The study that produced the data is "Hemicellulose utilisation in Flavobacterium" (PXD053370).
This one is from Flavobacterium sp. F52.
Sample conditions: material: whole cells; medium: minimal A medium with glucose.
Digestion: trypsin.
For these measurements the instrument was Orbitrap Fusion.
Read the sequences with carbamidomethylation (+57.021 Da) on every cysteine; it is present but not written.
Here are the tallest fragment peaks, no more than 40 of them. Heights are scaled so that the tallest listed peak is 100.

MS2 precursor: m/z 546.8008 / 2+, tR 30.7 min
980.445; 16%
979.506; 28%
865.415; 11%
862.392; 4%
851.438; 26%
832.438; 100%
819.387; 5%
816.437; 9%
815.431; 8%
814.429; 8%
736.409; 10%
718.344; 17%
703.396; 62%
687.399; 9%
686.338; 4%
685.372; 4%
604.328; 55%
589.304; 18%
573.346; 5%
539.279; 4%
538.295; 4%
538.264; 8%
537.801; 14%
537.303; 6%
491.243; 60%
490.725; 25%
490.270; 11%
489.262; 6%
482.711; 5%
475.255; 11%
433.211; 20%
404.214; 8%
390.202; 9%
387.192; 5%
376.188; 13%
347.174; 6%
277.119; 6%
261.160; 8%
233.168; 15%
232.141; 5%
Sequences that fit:
* LFEVLSQEK 99%
PTMs: none
Precursor mass error: +0.7 ppm
Backbone bonds with an ion: 6 of 8
Residues the ladder does not order: Q7-K9
What each peak is:
* 404.214 = y3
* 491.243 = y4
* 604.328 = y5
* 703.396 = y6
* 832.438 = y7
* 979.506 = y8
* 261.160 = b2
* 390.202 = b3
* 489.262 = b4
* 814.429 = y7-H2O
* 537.801 = precursor-H2O 2+
* 277.119 = int FE
* 376.188 = int FEV